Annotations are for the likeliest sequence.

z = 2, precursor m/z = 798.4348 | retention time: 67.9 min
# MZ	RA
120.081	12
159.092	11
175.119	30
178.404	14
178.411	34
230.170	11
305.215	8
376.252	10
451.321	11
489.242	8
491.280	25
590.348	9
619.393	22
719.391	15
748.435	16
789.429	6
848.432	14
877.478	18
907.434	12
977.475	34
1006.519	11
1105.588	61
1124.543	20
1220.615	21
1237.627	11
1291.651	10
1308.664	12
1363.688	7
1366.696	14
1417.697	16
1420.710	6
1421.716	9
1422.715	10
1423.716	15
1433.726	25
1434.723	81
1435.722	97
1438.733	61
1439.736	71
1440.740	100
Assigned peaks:
175.119  y1 +R
619.393  y5
748.435  y6 +E
877.478  y7 +E
1006.519  y8 +E
1105.588  y9 +V
1220.615  y10 +D
376.252  b1 +(tmtpro)-A
491.280  b2 +D
590.348  b3 +V
719.391  b4 +E
848.432  b5 +E
977.475  b6 +E
1124.543  b7 +F
1237.627  b8 +L
1308.664  b9 +A
789.429  parent-H2O 2+
120.081  immonium F
305.215  intact tag
Best candidate: (tmtpro)-ADVEEEFLALR [0.99]
Chemical formula: C65[13C]7H115N15[15N]2O23 | Calculated mass: 1594.8527 Da | Mass error: +1.5 ppm | Share of listed intensity explained: 36% | Cleavages seen: 10 of 10

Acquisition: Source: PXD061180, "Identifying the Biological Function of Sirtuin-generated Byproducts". The sample was prepared from Homo sapiens. The sample: strain: HCT116; material: cell lysate; extract: soluble fraction after 48-58 °C heat gradient; multiplexed treatments: water control, O-acetyl-ADP-ribose, ADP-ribose, nicotinamide, NAD, AMP (1 mM each). Enzyme: trypsin. Instrument and fragmentation method: Orbitrap Fusion Lumos, HCD.